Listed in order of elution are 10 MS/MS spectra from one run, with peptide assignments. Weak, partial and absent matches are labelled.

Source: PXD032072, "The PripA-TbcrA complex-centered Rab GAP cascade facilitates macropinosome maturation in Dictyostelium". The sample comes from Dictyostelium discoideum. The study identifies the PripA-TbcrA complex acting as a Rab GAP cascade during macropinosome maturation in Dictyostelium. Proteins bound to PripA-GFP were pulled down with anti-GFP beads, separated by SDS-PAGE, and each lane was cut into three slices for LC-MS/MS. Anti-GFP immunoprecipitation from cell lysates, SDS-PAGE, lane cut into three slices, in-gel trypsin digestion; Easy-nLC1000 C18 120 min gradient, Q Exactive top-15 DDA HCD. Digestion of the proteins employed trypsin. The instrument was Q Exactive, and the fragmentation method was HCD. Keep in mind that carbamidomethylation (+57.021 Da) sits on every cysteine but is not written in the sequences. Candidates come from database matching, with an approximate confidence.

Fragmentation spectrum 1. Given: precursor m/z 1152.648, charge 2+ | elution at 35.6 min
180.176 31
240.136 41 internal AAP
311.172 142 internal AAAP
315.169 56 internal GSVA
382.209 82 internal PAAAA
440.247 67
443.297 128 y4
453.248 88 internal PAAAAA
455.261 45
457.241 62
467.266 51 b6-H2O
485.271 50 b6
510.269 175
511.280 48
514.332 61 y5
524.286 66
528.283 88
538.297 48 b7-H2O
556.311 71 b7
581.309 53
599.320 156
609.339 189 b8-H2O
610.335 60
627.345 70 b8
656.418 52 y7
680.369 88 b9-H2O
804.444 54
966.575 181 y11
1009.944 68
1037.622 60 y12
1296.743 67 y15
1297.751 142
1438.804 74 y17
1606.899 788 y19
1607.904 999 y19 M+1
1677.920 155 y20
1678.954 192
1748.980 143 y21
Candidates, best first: {"VGSVAAAAAPAAATSAAPAAAAAAPAKK": "good"}
Formula: C100H170N30O32; Intensity explained: 74%; Protein match: Large ribosomal subunit protein P2 (rplp2, P22683); Residues the ladder does not order: V1-A6, P10-A11, T14-A16, P18-A21, P25-K28

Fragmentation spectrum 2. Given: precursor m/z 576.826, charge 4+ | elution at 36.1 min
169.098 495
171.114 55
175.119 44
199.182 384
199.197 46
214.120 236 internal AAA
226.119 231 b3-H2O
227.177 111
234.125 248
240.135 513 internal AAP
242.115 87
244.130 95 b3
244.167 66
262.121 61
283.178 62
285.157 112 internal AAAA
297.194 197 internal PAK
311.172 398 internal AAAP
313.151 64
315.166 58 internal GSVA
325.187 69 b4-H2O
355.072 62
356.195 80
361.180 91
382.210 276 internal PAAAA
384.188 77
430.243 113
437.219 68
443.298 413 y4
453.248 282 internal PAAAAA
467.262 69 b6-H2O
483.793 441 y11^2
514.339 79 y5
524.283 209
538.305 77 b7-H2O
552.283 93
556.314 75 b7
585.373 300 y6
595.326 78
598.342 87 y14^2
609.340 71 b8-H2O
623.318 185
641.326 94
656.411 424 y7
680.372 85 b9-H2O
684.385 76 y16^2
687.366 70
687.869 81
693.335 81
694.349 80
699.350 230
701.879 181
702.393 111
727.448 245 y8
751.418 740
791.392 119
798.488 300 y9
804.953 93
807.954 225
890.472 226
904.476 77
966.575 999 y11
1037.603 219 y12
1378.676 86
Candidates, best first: {"VGSVAAAAAPAAATSAAPAAAAAAPAKK": "good"}
Formula: C100H170N30O32; Intensity explained: 55%; Protein match: Large ribosomal subunit protein P2 (rplp2, P22683); Residues the ladder does not order: V1-S3, V4-A7, A8-A12, A13-T14, S15-A16, P18-A19, P25-K28

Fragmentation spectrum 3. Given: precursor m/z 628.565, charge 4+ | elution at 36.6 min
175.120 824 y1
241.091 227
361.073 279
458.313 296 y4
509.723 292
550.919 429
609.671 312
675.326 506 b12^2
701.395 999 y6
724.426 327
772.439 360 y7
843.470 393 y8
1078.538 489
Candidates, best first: {"VKTDRDESSPYAATM[+15.9949]AAQDVALR": "good"}
Formula: C104H171N31O39S; Intensity explained: 59%; Protein match: Small ribosomal subunit protein uS11 (rps14, Q54EG3); Residues the ladder does not order: V1-A12, A13-M15, Q18-D19, V20-L22

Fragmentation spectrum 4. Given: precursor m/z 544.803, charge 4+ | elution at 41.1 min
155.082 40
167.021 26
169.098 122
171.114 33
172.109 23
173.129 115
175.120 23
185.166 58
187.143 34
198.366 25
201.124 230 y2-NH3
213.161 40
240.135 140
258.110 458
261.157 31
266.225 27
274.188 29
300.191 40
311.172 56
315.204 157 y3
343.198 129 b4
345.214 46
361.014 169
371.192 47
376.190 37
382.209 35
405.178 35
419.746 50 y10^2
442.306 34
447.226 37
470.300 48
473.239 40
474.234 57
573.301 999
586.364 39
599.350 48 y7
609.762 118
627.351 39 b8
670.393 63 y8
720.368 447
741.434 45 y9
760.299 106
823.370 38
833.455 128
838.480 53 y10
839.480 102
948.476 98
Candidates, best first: {"VGSVAAAAAPAAATSAAPAAAAAAPAK": "good"}
Formula: C94H158N28O31; Intensity explained: 17%; Protein match: Large ribosomal subunit protein P2 (rplp2, P22683); Residues the ladder does not order: V1-V4, A9-A17, P25-K27

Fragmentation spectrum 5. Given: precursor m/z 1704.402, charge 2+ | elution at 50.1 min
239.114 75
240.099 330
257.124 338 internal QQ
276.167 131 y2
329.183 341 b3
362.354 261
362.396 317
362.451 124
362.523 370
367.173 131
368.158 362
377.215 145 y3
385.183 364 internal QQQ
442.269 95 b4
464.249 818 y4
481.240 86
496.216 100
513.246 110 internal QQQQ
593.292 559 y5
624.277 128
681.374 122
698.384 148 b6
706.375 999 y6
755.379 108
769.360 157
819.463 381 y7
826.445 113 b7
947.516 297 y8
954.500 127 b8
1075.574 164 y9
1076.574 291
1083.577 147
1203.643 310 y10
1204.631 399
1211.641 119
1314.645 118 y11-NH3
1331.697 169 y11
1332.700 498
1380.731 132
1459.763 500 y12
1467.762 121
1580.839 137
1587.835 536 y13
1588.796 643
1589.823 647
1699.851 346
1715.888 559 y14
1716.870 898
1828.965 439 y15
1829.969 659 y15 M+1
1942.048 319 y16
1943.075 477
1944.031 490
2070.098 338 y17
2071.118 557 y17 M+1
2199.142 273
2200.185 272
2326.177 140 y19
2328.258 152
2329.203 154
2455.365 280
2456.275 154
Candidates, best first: {"SLQIQQQQQQQQLLQQQQQQQILESTTR": "firm"}
Formula: C141H239N47O51; Intensity explained: 51%; Protein match: PH domain-containing protein DDB_G0275795 (DDB_G0275795, Q1ZXL0); Residues the ladder does not order: S1-Q3, T27-R28

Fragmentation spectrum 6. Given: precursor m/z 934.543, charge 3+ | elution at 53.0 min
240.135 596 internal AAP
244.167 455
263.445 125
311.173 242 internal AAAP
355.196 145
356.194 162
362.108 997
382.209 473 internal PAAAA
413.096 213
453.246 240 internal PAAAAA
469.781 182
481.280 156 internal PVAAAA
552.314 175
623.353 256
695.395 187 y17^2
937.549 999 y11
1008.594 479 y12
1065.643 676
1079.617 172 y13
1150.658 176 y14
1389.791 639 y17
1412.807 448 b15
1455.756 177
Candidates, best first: {"KKVDSILSVSAAAAAPAAAAAPVAAAAAAPAK": "tentative"}

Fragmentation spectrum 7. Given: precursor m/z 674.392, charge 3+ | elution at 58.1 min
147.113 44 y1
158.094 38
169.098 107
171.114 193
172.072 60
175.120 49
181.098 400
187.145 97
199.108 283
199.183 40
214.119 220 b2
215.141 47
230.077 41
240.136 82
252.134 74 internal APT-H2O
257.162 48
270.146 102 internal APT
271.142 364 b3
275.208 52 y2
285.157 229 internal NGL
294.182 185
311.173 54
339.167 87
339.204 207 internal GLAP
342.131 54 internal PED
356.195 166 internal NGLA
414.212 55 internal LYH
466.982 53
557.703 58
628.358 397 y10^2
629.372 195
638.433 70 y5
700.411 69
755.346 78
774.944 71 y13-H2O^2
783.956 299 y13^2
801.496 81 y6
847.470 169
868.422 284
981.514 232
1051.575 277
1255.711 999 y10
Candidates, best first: {"VNGLAPTIPEDLYHLIKK": "good"}
Formula: C94H153N23O26; Intensity explained: 52%; Protein match: Small ribosomal subunit protein uS15 (rps13, Q54PH8); Residues the ladder does not order: V1-N2, L4-A5, P6-I8, P9-L12, H14-I16

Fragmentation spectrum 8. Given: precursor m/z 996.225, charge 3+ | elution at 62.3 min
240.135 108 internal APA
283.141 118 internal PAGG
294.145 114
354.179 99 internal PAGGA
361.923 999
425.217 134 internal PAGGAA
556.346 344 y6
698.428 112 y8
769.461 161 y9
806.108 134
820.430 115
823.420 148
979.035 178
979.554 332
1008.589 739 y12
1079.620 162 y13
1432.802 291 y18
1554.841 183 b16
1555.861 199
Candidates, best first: {"KLSIPDIDLSSLGSGAPAGGAAPAAAAAPAAVAK": "tentative"}

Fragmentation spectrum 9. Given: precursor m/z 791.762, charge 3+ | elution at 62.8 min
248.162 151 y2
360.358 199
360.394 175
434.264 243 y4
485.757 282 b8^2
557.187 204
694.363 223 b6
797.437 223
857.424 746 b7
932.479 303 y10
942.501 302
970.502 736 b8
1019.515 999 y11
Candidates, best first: {"M[+15.9949]KYLAAYLLASLSGNANAASVTK": "good"}
Formula: C105H173N27O33S; Intensity explained: 77%; Protein match: Large ribosomal subunit protein P2 (rplp2, P22683); Residues the ladder does not order: M1-A6, L9-L12, G14-A19, S20-V21, T22-K23

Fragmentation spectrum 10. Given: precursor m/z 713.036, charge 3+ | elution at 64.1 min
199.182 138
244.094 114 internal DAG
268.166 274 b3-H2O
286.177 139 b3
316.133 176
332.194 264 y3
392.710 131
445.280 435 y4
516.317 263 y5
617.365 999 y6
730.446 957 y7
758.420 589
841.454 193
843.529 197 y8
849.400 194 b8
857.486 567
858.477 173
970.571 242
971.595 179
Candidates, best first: {"VSVM[+15.9949]SITDAGDSDILTALNAK": "good"}
Formula: C89H153N23O35S; Intensity explained: 62%; Protein match: Large ribosomal subunit protein eL30 (rpl30, Q55BS9); Residues the ladder does not order: V1-V3, M4-D8, A9-D13, N19-K21